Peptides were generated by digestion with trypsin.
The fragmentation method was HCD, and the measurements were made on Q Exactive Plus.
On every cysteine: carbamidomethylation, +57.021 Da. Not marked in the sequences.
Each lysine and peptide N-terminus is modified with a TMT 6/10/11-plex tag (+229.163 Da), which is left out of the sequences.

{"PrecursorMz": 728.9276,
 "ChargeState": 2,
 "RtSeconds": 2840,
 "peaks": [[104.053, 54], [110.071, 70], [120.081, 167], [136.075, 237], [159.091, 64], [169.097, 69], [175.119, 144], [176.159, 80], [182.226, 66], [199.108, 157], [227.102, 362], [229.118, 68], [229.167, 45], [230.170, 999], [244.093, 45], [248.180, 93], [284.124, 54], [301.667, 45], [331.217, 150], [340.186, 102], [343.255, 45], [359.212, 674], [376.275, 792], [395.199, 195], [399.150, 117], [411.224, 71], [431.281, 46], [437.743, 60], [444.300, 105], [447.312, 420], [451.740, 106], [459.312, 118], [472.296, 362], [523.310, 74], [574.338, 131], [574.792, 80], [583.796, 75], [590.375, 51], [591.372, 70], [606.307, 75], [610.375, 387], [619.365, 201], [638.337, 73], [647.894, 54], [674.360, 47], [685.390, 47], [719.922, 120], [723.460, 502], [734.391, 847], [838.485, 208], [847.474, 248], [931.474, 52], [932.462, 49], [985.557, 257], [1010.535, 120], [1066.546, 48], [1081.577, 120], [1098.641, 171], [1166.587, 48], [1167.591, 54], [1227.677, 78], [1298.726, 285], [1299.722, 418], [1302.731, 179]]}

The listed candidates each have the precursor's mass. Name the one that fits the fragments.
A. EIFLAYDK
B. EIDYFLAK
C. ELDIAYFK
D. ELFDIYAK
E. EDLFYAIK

Final answer: D, ELFDIYAK.

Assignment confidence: secure
Identified fragments:
120.081: imm. F
136.075: imm. Y
229.118: internal-DI
230.170: whole tag
331.217: a1
359.212: b1
376.275: y1
444.300: a2
447.312: y2
472.296: b2
591.372: a3
610.375: y3
619.365: b3
719.922: precursor-H2O++
723.460: y4
734.391: b4
838.485: y5
847.474: b5
985.557: y6
1010.535: b6
1081.577: b7
1098.641: y7